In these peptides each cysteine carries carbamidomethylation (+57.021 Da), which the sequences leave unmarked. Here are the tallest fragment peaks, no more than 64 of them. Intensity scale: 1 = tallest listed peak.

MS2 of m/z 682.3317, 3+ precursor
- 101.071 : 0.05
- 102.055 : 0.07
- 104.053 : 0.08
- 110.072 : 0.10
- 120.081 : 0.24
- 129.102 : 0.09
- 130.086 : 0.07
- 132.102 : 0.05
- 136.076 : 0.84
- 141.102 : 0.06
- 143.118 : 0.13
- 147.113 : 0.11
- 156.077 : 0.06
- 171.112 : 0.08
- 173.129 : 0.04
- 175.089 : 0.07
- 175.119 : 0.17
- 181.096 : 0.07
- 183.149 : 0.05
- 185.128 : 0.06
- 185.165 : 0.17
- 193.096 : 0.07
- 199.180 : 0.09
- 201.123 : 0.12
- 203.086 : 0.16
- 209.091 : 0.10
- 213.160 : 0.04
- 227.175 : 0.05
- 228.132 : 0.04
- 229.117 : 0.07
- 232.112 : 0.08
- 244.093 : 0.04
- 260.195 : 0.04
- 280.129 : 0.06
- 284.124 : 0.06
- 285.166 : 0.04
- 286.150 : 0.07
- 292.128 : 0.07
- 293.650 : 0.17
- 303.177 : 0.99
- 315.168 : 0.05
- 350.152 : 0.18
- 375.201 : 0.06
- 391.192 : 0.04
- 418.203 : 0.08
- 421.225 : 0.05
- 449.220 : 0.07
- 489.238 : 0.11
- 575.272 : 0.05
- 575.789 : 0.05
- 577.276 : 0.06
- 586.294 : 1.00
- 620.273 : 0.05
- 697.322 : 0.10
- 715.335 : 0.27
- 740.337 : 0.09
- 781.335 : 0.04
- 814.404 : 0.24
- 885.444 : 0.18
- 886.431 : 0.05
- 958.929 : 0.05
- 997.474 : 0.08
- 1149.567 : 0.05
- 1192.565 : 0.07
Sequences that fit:
  MAFVQYLSGYAVEPADQR [near certain]
Molecular formula: C92H137N23O28S; Calculated mass: 2043.9724 Da; Precursor error: +0.4 ppm; Bonds covered: 15 of 17; Precursor neutral mass: 2043.973 Da; Residues the ladder does not order: M1-A2, S8-G9
Assigned peaks: 101.071 [imm(Q)] | 102.055 [imm(E)] | 104.053 [imm(M)] | 120.081 [imm(F)] | 136.076 [imm(Y)] | 143.118 [internal-AV-CO] | 171.112 [internal-AV] | 173.129 [internal-LS-CO] | 175.089 [a2] | 175.119 [y1] | 201.123 [internal-LS] | 203.086 [b2] | 228.132 [internal-VQ] | 229.117 [internal-VE] | 244.093 [internal-DQ] | 284.124 [internal-PAD] | 285.166 [y2-H2O] | 286.150 [y2-NH3] | 292.128 [internal-QY] | 293.650 [y5++] | 303.177 [y2] | 350.152 [b3] | 375.201 [internal-FVQ] | 418.203 [y3] | 421.225 [a4] | 449.220 [b4] | 489.238 [y4] | 577.276 [b5] | 586.294 [y5] | 697.322 [y6-H2O] | 715.335 [y6] | 740.337 [b6] | 814.404 [y7] | 885.444 [y8] | 997.474 [b9] | 1192.565 [y11]

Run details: Proteins were digested with trypsin. Fragmentation was carried out by HCD, with Q Exactive HF as the instrument.